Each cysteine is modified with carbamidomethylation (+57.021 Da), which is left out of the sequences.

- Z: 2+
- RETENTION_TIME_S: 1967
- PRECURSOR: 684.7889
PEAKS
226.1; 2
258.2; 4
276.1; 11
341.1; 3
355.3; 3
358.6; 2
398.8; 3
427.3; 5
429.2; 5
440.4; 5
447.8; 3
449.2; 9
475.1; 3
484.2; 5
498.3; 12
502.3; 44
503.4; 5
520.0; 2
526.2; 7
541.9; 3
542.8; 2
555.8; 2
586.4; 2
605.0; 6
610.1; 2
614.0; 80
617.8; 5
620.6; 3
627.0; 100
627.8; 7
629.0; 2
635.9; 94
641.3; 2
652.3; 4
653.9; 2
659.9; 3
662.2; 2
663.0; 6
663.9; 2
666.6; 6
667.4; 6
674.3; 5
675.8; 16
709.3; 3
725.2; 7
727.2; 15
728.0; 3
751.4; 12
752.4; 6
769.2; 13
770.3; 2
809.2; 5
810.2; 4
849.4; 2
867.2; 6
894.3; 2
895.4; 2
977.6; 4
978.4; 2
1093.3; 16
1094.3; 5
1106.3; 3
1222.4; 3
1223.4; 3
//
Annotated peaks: 276.1 (y2 +EK) | 502.3 (y4 +PE) | 727.2 (y6 +PK) | 894.3 (y7 +S(+79.97)) | 447.8 (y7 2+) | 555.8 (y9 2+ +DT) | 475.1 (b4) | 867.2 (b7 +S(+79.97)PK) | 1093.3 (b9 +PE) | 1222.4 (b10 +E) | 484.2 (y4-H2O) | 709.3 (y6-H2O) | 449.2 (y8-H3PO4 2+) | 641.3 (b6-H3PO4) | 769.2 (b7-H3PO4) | 849.4 (b7-H2O) | 498.3 (y8 2+ or b9-H3PO4 2+) | 635.9 (p-H3PO4 2+) | 675.8 (p-H2O 2+) | 503.4 (y4 isotope) | 770.3 (b7-H3PO4 isotope) | 1094.3 (b9 isotope) | 1223.4 (b10 isotope)
Candidate peptides:
#1 (-17.03)-QFDTS(+79.97)PKPEEK (confidence 0.99)
Mods: cyclisation to pyroglutamate on the N-terminus and phosphorylation on S5
Elemental formula: C57H86N13O24P
Share of listed intensity explained: 45%
Bonds covered: 6 of 10
From protein: BCLAF1 and THRAP3 family member 3 (Bclaf3, A2AG58)
Position in protein: 406-416
Taxon: Mus musculus
Residues the ladder does not order: Q1-F2, D3-T4, P6-K7, P8-E9

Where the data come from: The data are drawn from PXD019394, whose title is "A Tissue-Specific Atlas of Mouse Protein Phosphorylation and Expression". The sample is from Mus musculus. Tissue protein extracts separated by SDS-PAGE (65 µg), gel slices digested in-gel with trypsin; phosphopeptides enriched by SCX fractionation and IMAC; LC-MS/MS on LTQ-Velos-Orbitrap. The protease used was trypsin. Fragmentation technique: CID. Fragment masses are of low resolution, good to about 0.5 m/z.